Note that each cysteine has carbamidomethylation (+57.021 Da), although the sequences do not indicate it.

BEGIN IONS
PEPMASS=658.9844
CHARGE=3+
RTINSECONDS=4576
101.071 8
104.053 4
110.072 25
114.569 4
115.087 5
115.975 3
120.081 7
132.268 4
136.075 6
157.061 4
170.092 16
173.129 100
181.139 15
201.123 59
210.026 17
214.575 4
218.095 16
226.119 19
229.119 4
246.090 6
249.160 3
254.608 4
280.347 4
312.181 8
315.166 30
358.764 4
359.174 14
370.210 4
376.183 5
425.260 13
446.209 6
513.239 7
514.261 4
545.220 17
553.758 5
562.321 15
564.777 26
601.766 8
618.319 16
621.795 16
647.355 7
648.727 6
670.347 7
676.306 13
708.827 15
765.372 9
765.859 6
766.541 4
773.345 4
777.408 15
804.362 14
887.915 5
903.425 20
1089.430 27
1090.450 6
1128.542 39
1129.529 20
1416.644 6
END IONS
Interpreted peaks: {"376.18": "y_3", "513.24": "y_4", "676.31": "y_5", "804.36": "y_6", "903.43": "y_7", "1128.54": "y_9", "564.78": "y_9++", "621.80": "y_10++", "1416.64": "y_12", "708.83": "y_12++", "765.37": "y_13++", "887.92": "y_15++", "201.12": "b_2", "315.17": "b_3", "446.21": "b_4", "173.13": "a_2", "218.10": "int(NM-CO)", "226.12": "int(PQ)", "246.09": "int(NM)", "359.17": "int(LNM)", "101.07": "imm Q", "104.05": "imm M", "110.07": "imm H", "136.08": "imm Y"}
Best match: SLNMISSNPQVQYHNDK
How sure: confident, 99%
Lower-ranked matches: n/a
Share of listed intensity explained: 62% | Cleavages seen: 11 of 16 | Source protein: Dystonin (DST, Q03001) | Position in protein: 2298-2314 | Species: Homo sapiens

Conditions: Source organism: Homo sapiens. The sample: material: cultured cells; method: SILAC triplex (light, medium, heavy), Q Exactive HCD DDA; mixed cell types: embryonic stem cells, embryonic stem cell-derived MSC, bone marrow-derived MSC; extract: chromatin-bound protein fraction; fraction: 8. Protease used: trypsin. These are HCD spectra.